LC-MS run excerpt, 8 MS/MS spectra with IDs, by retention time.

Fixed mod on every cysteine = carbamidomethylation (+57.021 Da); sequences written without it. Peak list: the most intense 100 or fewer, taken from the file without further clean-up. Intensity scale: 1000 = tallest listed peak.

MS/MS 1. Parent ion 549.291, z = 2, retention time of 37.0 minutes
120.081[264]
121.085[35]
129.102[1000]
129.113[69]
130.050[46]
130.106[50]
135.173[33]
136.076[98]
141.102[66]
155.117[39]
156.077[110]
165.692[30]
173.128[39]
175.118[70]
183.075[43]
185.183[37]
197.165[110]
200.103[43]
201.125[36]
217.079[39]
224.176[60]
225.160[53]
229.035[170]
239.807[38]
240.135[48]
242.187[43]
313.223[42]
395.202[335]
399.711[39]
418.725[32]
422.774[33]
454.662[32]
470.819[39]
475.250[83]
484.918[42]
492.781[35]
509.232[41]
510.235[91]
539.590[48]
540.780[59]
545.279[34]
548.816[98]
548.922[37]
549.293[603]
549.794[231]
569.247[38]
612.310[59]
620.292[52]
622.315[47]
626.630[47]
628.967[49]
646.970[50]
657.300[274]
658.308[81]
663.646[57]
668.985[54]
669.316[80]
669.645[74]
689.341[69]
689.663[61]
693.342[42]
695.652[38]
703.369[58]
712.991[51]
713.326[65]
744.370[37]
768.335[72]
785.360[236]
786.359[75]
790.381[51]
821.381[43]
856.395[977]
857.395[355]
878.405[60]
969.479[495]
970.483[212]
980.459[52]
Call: KLAQFDYGR
Posterior probability: 0.99
Lower-ranked matches: none in contention
Peaks accounted for: {"856.395": "y(7)", "549.293": "precursor++", "969.479": "y(8)", "857.395": "y(7) 13C", "395.202": "y(3)", "657.300": "y(5)", "120.081": "imm F", "785.360": "y(6)", "549.794": "precursor++ 13C", "970.483": "y(8) 13C", "136.076": "imm Y", "510.235": "y(4)", "658.308": "y(5) 13C", "786.359": "y(6) 13C", "768.335": "y(6)-NH3", "175.118": "y(1)", "129.113": "imm R", "224.176": "b(2)-H2O", "540.780": "precursor-NH3++", "703.369": "b(6)", "225.160": "b(2)-NH3", "242.187": "b(2)", "200.103": "int. AQ", "313.223": "b(3)", "121.085": "imm F 13C"}

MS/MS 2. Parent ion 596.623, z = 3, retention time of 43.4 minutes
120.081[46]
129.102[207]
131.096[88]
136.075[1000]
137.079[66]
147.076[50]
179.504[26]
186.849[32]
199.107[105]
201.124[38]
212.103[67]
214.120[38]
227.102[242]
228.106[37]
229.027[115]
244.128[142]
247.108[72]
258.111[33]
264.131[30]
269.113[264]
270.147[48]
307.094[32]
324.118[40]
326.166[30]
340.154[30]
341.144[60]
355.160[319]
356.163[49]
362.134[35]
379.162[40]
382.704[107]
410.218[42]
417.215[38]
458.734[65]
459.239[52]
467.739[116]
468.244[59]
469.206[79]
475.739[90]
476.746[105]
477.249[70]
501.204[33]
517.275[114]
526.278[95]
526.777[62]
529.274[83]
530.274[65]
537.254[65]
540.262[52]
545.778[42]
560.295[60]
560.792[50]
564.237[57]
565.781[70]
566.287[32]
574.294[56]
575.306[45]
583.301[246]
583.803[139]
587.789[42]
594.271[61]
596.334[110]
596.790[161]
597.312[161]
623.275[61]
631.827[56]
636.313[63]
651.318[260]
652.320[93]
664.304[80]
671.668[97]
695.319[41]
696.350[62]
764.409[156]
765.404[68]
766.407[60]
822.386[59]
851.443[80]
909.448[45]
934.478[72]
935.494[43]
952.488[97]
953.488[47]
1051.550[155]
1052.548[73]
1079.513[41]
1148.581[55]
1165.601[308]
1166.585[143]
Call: KHGAGAEISTVNPEQYS
Posterior probability: 0.99
Lower-ranked matches: none in contention
Peaks accounted for: {"136.075": "imm Y", "355.160": "int. PEQ", "1165.601": "b(12)", "269.113": "y(2)", "651.318": "b(7)", "583.301": "b(12)++", "227.102": "int. PE", "764.409": "b(8)", "1051.550": "b(11)", "583.803": "b(12)++ 13C", "467.739": "b(10)-H2O++", "517.275": "b(11)-H2O++", "382.704": "b(8)++", "476.746": "b(10)++", "199.107": "int. PE-CO", "952.488": "b(10)", "526.278": "b(11)++", "652.320": "b(7) 13C", "851.443": "b(9)", "469.206": "int. NPEQ", "1052.548": "b(11) 13C", "934.478": "b(10)-H2O", "477.249": "b(10)++ 13C", "212.103": "int. NP", "137.079": "imm Y 13C", "526.777": "b(11)++ 13C", "696.350": "b(14)++", "623.275": "y(5)", "341.144": "int. NPE", "468.244": "b(10)-H2O++ 13C", "574.294": "b(12)-H2O++", "631.827": "b(13)++", "1148.581": "b(12)-NH3", "356.163": "int. PEQ 13C", "953.488": "b(10) 13C", "379.162": "y(3)-H2O", "417.215": "b(9)-H2O++", "214.120": "int. VN", "201.124": "int. IS", "228.106": "int. PE 13C", "326.166": "b(7)++"}

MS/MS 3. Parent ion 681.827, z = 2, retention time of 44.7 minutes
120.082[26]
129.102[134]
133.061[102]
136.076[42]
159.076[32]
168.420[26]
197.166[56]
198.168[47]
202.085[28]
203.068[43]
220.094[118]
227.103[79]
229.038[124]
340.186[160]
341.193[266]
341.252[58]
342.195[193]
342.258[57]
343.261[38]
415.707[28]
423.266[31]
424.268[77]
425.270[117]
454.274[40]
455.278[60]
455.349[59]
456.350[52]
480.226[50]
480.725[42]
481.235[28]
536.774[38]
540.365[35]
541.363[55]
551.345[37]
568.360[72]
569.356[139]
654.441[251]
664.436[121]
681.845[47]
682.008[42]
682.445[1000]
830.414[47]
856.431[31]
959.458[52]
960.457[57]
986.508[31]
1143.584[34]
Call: KHQAFM(ox)AELASN
Posterior probability: 0.90
Lower-ranked matches: none in contention
Peaks accounted for: {"220.094": "y(2)", "133.061": "y(1)", "960.457": "b(8) 13C", "959.458": "b(8)", "480.226": "b(8)++", "830.414": "b(7)", "203.068": "y(2)-NH3", "480.725": "b(8)++ 13C", "536.774": "b(9)++", "1143.584": "b(10)", "415.707": "b(7)++", "202.085": "y(2)-H2O", "120.082": "imm F"}

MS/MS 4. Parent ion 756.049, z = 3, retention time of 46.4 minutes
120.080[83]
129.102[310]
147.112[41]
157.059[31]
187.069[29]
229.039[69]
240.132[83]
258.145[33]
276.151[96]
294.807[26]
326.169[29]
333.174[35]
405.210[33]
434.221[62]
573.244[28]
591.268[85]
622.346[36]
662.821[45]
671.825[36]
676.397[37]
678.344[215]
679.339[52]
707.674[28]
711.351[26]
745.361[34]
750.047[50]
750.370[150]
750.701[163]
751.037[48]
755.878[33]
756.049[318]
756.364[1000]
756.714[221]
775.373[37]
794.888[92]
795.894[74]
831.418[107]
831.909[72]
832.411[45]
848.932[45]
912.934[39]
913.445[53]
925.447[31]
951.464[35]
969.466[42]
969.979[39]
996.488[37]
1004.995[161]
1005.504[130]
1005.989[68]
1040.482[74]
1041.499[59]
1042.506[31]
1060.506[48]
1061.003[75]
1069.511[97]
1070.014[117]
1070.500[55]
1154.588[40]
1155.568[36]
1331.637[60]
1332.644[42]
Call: KEALEQKDREDFVPFTGEK
Posterior probability: 0.99
Lower-ranked matches: none in contention
Peaks accounted for: {"129.102": "y(1)-H2O", "678.344": "y(6)", "750.701": "precursor-NH3+++ 13C", "1004.995": "y(17)++", "750.370": "precursor-NH3+++", "1005.504": "y(17)++ 13C", "1070.014": "y(18)++ 13C", "1069.511": "y(18)++", "276.151": "y(2)", "794.888": "b(13)++", "120.080": "imm F", "240.132": "b(2)-H2O", "1061.003": "y(18)-NH3++", "434.221": "y(4)", "750.047": "precursor-H2O+++", "1060.506": "b(18)++", "751.037": "precursor-NH3+++ 13C2", "662.821": "y(11)++", "969.466": "y(16)++", "147.112": "y(1)", "912.934": "y(15)++", "775.373": "y(13)-H2O++", "996.488": "y(17)-NH3++", "671.825": "b(11)++", "333.174": "y(3)", "745.361": "b(12)++", "258.145": "b(2)", "925.447": "b(8)-NH3", "187.069": "int. GE"}

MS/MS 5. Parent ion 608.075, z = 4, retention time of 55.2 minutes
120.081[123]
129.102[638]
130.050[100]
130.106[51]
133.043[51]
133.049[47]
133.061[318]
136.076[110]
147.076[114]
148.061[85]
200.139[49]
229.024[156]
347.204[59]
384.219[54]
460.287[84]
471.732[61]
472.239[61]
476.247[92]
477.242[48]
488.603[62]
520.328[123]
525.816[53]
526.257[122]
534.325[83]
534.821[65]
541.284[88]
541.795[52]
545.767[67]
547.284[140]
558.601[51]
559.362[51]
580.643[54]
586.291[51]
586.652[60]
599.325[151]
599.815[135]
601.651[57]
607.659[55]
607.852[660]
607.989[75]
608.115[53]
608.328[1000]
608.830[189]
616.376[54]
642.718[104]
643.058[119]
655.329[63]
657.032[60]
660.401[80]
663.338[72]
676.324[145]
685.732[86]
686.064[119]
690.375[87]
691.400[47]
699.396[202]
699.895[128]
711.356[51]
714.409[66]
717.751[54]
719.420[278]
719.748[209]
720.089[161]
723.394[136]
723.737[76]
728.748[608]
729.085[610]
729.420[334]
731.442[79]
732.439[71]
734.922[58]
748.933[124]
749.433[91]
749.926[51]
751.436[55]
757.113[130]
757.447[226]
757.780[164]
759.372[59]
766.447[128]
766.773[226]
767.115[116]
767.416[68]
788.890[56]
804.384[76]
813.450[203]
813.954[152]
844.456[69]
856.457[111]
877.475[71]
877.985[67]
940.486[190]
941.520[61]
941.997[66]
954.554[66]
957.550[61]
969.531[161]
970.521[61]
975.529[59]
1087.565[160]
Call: KERLAALSSRVGEVEQEAETAR
Posterior probability: 0.90
Lower-ranked matches: none in contention
Peaks accounted for: {"813.450": "b(15)++", "699.396": "b(13)++", "813.954": "b(15)++ 13C", "676.324": "y(6)", "547.284": "y(5)", "699.895": "b(13)++ 13C", "748.933": "b(14)++", "476.247": "y(4)", "749.433": "b(14)++ 13C", "804.384": "y(7)", "877.475": "b(16)++", "941.997": "b(17)++", "347.204": "y(3)"}

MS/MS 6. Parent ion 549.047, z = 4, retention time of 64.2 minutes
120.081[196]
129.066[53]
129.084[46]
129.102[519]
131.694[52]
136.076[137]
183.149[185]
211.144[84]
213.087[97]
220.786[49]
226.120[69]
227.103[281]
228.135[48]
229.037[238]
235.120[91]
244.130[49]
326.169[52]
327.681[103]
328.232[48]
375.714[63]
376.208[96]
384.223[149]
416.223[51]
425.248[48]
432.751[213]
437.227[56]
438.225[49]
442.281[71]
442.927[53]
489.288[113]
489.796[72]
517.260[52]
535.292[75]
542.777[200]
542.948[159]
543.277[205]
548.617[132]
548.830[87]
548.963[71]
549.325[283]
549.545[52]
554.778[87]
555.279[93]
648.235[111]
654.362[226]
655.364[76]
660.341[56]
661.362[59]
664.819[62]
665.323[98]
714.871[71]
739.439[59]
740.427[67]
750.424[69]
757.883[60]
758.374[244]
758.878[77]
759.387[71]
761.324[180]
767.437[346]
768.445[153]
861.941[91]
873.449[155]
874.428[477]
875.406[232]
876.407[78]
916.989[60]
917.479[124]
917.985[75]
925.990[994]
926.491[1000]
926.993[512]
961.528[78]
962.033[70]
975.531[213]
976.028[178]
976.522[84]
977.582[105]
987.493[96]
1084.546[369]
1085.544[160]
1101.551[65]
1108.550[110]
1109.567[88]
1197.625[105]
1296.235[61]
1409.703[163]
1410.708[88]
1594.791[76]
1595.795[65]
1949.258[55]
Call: KKANPDLPILIRECSDVQP
Posterior probability: 0.99
Lower-ranked matches: none in contention
Peaks accounted for: {"926.491": "b(16)++ 13C", "925.990": "b(16)++", "129.102": "b(2)++", "926.993": "b(16)++ 13C2", "767.437": "b(7)", "227.103": "y(2)-NH3", "654.362": "b(6)", "975.531": "b(17)++", "432.751": "b(8)++", "183.149": "int. LP-CO", "976.028": "b(17)++ 13C", "1409.703": "y(12)-NH3", "768.445": "b(7) 13C", "384.223": "b(7)++", "917.479": "b(16)-NH3++", "489.288": "b(9)++", "977.582": "b(9)", "327.681": "b(6)++", "213.087": "int. PD", "1410.708": "y(12)-NH3 13C", "211.144": "int. LP", "976.522": "b(17)++ 13C2", "655.364": "b(6) 13C", "917.985": "b(16)-NH3++ 13C", "442.281": "b(4)", "750.424": "b(7)-NH3", "226.120": "y(2)-H2O", "375.714": "b(7)-NH3++", "916.989": "b(16)-H2O++", "739.439": "a(7)", "326.169": "y(3)-NH3", "244.130": "y(2)", "328.232": "b(3)", "425.248": "b(4)-NH3", "228.135": "int. VQ"}

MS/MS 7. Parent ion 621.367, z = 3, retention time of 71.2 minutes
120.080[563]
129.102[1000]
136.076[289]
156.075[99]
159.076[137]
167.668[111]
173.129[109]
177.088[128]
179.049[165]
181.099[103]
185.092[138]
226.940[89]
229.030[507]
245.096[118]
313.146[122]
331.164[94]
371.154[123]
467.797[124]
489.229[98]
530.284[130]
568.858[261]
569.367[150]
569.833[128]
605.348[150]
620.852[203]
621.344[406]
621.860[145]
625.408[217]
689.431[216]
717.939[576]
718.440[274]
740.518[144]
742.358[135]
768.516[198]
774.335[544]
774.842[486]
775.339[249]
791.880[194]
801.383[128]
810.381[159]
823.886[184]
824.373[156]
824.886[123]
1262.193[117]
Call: KTVLQRPLSLIQGPPGTG
Posterior probability: 0.90
Lower-ranked matches: none in contention
Peaks accounted for: {"717.939": "b(13)++", "718.440": "b(13)++ 13C", "568.858": "b(10)++", "625.408": "b(11)++", "689.431": "b(12)++", "159.076": "y(2)-H2O", "177.088": "y(2)", "313.146": "y(4)-H2O", "331.164": "y(4)"}

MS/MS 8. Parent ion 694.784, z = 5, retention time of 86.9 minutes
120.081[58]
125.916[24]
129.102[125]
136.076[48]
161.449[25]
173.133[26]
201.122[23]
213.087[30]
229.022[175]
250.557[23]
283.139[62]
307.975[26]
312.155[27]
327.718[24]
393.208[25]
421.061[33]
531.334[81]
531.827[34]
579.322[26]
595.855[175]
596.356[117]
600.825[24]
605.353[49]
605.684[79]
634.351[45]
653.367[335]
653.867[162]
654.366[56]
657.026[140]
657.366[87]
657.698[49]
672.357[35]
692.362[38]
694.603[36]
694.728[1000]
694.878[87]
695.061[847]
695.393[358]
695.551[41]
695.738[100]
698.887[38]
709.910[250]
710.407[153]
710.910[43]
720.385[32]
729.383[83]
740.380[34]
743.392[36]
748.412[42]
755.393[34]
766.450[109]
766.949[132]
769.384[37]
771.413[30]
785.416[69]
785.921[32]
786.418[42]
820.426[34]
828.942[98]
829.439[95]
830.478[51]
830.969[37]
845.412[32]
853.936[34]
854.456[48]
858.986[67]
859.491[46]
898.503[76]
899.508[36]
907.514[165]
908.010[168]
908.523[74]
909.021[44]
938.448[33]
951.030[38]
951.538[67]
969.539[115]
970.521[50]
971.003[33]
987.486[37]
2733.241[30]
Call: KKIGELEVGQMENISPGQIIDEPIRPVNIPR
Posterior probability: 0.90
Lower-ranked matches: none in contention
Peaks accounted for: {"653.367": "y(11)++", "709.910": "y(12)++", "595.855": "y(10)++", "908.010": "y(16)++ 13C", "907.514": "y(16)++", "653.867": "y(11)++ 13C", "710.407": "y(12)++ 13C", "766.949": "y(13)++ 13C", "129.102": "b(2)++", "596.356": "y(10)++ 13C", "766.450": "y(13)++", "828.942": "b(15)++", "829.439": "b(15)++ 13C", "531.334": "y(9)++", "605.684": "y(16)+++ 13C", "898.503": "y(16)-H2O++", "785.416": "b(14)++", "858.986": "y(15)++", "951.538": "y(17)++ 13C", "283.139": "int. PGQ", "654.366": "y(11)++ 13C2", "830.478": "y(14)++", "605.353": "y(16)+++", "859.491": "y(15)++ 13C", "634.351": "y(17)+++", "710.910": "y(12)++ 13C2", "786.418": "b(14)++ 13C2", "951.030": "y(17)++", "820.426": "b(15)-NH3++", "785.921": "b(14)++ 13C", "201.122": "int. IS"}

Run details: Sample origin: Homo sapiens. Experimental condition: material: frontal cortex; clinical group: Alzheimer's disease. Protein cleavage by Lys-N. The spectra come from Orbitrap Eclipse, and fragmentation was by HCD.